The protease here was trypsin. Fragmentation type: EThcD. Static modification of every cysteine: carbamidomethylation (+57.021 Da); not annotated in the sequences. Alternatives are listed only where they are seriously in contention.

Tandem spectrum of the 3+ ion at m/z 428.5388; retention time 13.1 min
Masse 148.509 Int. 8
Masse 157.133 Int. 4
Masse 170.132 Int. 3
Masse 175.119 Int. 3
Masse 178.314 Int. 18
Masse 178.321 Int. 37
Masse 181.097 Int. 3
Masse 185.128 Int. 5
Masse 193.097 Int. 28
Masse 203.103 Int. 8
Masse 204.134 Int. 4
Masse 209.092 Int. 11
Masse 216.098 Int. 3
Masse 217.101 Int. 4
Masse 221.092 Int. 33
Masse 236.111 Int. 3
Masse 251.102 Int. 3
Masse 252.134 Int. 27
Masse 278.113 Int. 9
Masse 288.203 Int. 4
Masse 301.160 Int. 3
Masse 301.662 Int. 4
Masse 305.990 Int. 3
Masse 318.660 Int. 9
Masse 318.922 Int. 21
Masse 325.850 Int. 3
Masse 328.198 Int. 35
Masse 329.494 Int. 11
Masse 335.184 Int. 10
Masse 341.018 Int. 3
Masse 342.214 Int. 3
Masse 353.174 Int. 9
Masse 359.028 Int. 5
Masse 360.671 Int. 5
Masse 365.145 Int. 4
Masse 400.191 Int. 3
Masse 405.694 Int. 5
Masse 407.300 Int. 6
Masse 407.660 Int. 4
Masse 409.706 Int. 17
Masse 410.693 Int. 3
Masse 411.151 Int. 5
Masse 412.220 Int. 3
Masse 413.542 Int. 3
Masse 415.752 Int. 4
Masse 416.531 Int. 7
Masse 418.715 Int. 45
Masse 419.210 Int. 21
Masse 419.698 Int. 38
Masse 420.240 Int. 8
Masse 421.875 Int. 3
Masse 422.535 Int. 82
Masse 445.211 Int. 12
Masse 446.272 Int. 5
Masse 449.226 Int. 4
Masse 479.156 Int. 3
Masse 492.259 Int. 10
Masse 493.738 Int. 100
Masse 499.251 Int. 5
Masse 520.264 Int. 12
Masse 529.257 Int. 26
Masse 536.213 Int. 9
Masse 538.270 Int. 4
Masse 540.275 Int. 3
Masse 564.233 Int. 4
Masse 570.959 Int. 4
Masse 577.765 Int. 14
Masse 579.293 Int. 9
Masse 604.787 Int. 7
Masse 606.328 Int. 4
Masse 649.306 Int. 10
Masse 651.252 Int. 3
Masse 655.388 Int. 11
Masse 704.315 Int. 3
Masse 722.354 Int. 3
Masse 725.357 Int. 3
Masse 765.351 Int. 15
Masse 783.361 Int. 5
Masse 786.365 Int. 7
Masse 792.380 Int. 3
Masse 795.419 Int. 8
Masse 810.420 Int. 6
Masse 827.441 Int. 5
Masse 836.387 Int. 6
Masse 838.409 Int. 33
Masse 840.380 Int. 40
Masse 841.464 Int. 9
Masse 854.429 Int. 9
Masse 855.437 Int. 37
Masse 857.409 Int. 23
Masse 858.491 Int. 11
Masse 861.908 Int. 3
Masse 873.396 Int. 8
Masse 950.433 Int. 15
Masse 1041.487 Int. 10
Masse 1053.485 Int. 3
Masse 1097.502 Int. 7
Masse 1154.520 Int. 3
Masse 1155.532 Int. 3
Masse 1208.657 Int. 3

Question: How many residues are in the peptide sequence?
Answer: It contains 12 residues.

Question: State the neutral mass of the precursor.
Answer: 1282.595 Da. Working: subtract the proton mass 1.00728 from the m/z, then multiply by 3.

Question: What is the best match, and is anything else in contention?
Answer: EPAPSHEANFGK, 0.99

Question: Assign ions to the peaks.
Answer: 493.738 y9++; 422.535 precursor-H2O+++; 529.257 y10++; 765.351 c7; 950.433 c9; 577.765 c11++; 520.264 z5; 445.211 y8++; 329.494 y9+++; 209.092 b2-H2O; 649.306 z6; 1041.487 z10; 335.184 z3; 353.174 y10+++; 318.660 c6++; 873.396 z8; 1097.502 c10; 786.365 z7; 836.387 c8; 499.251 c5; 204.134 y2; 449.226 z4; 1155.532 c11 iso1; 412.220 c4; 1154.520 c11